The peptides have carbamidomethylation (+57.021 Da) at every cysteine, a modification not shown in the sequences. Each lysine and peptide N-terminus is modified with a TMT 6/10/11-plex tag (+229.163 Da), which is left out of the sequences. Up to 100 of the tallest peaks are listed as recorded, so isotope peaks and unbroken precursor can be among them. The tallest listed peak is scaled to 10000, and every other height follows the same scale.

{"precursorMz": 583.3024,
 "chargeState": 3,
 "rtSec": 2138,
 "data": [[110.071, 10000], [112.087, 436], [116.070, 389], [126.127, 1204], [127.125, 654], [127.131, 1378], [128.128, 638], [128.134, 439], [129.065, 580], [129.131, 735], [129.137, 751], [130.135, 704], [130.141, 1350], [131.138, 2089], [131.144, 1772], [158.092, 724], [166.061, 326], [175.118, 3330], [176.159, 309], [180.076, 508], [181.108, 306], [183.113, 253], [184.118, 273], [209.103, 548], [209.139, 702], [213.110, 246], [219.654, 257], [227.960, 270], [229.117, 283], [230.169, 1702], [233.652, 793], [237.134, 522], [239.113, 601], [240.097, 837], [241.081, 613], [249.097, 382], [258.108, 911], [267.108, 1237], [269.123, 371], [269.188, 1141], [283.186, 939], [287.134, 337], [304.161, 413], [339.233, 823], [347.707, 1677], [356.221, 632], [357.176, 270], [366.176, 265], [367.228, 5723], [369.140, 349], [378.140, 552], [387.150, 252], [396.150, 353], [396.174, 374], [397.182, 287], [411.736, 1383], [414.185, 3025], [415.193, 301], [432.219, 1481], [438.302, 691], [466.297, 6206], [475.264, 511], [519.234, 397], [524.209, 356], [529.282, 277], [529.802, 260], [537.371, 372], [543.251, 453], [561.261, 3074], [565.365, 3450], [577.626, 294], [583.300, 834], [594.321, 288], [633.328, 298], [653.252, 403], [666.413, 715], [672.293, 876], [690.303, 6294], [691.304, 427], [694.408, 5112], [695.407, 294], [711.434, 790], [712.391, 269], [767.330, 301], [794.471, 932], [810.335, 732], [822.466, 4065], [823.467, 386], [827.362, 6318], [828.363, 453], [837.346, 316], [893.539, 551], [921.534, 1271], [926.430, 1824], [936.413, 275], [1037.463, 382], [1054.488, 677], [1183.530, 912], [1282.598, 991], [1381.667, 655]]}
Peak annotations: y1 175.12; y2 304.16; y3 432.22; y4 561.26; y5 690.30; y6 827.36; y6++ 414.19; y7 926.43; y8 1054.49; y9 1183.53; y10 1282.60; y11 1381.67; b1 367.23; b1++ 184.12; b2 466.30; b2++ 233.65; b3 565.37; b3++ 283.19; b4 694.41; b4++ 347.71; b5 822.47; b5++ 411.74; b6 921.53; b7++ 529.80; b8++ 594.32; y1-NH3 158.09; y2-NH3 287.13; y4-H2O 543.25; y5-H2O 672.29; y6-NH3 810.34; y8-NH3 1037.46; y8-NH3++ 519.23; a1 339.23; a2 438.30; a3 537.37; a4 666.41; a5 794.47; a6 893.54; p-NH3+++ 577.63; p+++ 583.30; internal-VH-CO 209.14; internal-VE 229.12; internal-VH 237.13; internal-HE-CO 239.11; internal-EQ-H2O 240.10; internal-HE-H2O 249.10; internal-EQ 258.11; internal-HE 267.11; internal-VEQ 357.18; internal-VHE 366.18; internal-EEQ-H2O 369.14; internal-HEE-H2O 378.14; internal-EEQ 387.15; internal-HEE 396.15; internal-HEEQ 524.21; imm. H 110.07; imm. R-NH3 112.09; intact tag 230.17; tag reporter 126.13; tag reporter 127.13; tag reporter 127.13; tag reporter 128.13; tag reporter 128.13; tag reporter 129.13; tag reporter 129.14; tag reporter 130.14; tag reporter 130.14; tag reporter 131.14; tag reporter 131.14; y5 iso1 691.30; b4 iso1 695.41; b5 iso1 823.47; y6 iso1 828.36
Candidates:
  HVVEQVHEEQER | 0.99
Calculated monoisotopic mass: 1746.8852 Da | Mass error: +0.1 ppm | Intensity explained: 90% | Cleavages seen: 11 of 11 | Protein's organism: Drosophila melanogaster | Precursor neutral mass: 1746.885 Da | Residues whose order the peaks leave open: none

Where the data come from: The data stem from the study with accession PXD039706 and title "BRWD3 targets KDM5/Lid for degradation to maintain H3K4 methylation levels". organism=Drosophila melanogaster. The sample: material: embryos; time: 18-24 h after egg laying; extract: anti-HA immunoprecipitation; mixed conditions: BRWD3-HA IP and Oregon-R control IP, 3 replicates each. Digest: trypsin. Instrument: Orbitrap Fusion (fragmentation by HCD).